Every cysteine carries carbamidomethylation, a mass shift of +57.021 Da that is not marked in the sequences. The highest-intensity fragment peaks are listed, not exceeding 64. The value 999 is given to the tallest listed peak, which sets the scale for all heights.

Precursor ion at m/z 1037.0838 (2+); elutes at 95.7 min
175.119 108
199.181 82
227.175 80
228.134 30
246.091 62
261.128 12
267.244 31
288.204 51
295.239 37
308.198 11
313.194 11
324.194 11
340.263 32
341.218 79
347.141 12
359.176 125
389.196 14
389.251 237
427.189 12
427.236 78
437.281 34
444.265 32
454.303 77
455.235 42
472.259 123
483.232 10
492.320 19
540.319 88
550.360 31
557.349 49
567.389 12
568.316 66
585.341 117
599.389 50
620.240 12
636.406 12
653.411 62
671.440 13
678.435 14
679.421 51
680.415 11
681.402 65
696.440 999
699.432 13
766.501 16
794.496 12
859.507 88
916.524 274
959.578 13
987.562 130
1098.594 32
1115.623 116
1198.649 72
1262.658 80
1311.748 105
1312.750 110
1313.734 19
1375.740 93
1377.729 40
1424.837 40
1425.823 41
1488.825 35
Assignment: LLMNLILM(+15.99)QAGYPPITIR - 0.98
Backbone bonds with an ion: 14 of 17
Source protein: Protein adenylyltransferase FICD (FICD, Q9BVA6)
Residues: 375-392
Protein's organism: Homo sapiens
Neutral mass: 2072.153 Da
Residues whose order the peaks leave open: M3-N4, P14-I15
Matched peaks:
* 175.119 = y(1)
* 288.204 = y(2)
* 389.251 = y(3)
* 599.389 = y(5)
* 696.440 = y(6)
* 859.507 = y(7)
* 916.524 = y(8)
* 987.562 = y(9)
* 1115.623 = y(10)
* 1262.658 = y(11)
* 1375.740 = y(12)
* 1488.825 = y(13)
* 227.175 = b(2)
* 472.259 = b(4)
* 585.341 = b(5)
* 1377.729 = b(12)
* 678.435 = y(6)-H2O
* 679.421 = y(6)-NH3
* 1098.594 = y(10)-NH3
* 1311.748 = y(12)-CH4SO
* 455.235 = b(4)-NH3
* 568.316 = b(5)-NH3
* 680.415 = b(6)-H2O
* 681.402 = b(6)-NH3
* 1313.734 = b(12)-CH4SO
* 199.181 = a(2)
* 444.265 = a(4)
* 557.349 = a(5)
* 228.134 = int(NL)
* 246.091 = int(MN)
* 261.128 = int(LM(+15.99))
* 308.198 = int(PPI)
* 340.263 = int(LIL)
* 341.218 = int(NLI)
* 347.141 = int(M(+15.99)QA)
* 359.176 = int(LMN)
* 454.303 = int(NLIL)
* 1312.750 = y(12)-CH4SO isotope

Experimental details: The sample is from Homo sapiens. Sample conditions: method: LC-MS/MS Q Exactive. Enzyme: trypsin. Fragmentation by HCD.